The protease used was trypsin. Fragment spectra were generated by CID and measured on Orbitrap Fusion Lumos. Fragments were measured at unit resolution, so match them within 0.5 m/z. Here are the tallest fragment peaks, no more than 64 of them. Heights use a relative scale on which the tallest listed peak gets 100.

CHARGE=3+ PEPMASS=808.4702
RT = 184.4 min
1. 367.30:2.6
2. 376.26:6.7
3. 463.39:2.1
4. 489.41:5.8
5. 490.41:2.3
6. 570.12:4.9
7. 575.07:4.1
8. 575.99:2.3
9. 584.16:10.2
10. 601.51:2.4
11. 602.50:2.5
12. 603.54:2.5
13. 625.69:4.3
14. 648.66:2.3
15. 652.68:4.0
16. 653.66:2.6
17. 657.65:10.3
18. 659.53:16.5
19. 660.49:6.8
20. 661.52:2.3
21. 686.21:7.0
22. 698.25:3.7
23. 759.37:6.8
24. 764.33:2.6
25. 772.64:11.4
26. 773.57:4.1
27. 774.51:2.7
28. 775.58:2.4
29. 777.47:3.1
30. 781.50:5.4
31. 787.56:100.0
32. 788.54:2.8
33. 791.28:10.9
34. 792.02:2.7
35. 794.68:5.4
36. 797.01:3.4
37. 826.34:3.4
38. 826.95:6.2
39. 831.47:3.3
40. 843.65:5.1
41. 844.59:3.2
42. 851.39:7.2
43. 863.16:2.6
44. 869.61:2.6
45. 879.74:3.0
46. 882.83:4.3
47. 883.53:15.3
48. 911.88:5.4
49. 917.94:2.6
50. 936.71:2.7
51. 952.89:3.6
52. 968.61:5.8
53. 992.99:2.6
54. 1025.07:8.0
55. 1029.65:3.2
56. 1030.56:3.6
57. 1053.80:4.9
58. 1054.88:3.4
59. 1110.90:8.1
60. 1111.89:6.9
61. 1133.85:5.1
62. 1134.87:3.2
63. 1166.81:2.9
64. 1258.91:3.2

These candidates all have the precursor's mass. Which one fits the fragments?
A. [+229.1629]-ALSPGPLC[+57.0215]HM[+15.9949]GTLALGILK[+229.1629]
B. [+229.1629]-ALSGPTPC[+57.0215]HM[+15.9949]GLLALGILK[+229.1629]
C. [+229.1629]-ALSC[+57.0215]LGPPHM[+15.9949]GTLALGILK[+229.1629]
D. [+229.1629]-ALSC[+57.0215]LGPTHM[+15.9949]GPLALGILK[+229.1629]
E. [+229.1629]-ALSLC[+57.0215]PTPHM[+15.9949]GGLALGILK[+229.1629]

D.

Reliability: 99%
Peak assignments: 376.26 y1, 489.41 y2, 490.41 y2 isotope, 584.16 b9++, 602.50 y3, 657.65 b10++, 659.53 y4, 660.49 y4 isotope, 772.64 y5, 773.57 y5 isotope, 791.28 b13++, 797.01 y13++, 831.47 b6, 843.65 y6, 844.59 y6 isotope, 1029.65 b8, 1053.80 y8, 1054.88 y8 isotope, 1110.90 y9, 1111.89 y9 isotope, 1166.81 b9